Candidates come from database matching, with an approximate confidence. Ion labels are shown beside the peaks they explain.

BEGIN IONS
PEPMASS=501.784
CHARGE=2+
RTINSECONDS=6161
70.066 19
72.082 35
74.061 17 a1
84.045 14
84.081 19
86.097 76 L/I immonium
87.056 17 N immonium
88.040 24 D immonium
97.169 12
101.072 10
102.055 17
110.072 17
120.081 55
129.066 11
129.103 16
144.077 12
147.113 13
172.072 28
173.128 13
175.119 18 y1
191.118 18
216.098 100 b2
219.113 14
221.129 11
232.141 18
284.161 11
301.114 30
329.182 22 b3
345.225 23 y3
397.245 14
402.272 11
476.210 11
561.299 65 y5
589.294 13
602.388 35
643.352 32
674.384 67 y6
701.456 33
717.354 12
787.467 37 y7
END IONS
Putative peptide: TNIITDGLR 0.99
PTMs: none
Calculated mass: 1001.5506 Da
Matched intensity: 46%
Bond coverage: 5 of 8
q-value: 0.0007
From protein: DNA-directed RNA polymerase II subunit RPB2 (Polr2B, P08266)
Residues: 438-446
Organism: Drosophila melanogaster
Neutral mass: 1001.553 Da
Residues whose order the peaks leave open: T1-N2, T5-D6, G7-L8

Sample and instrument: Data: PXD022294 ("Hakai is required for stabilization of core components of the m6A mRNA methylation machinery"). Organism(s): Drosophila melanogaster. Recorded for this sample: strain: S2R+; material: cells; genotype: control knockdown (lacZ dsRNA). Proteins were digested with trypsin. Setup: Q Exactive Plus, HCD.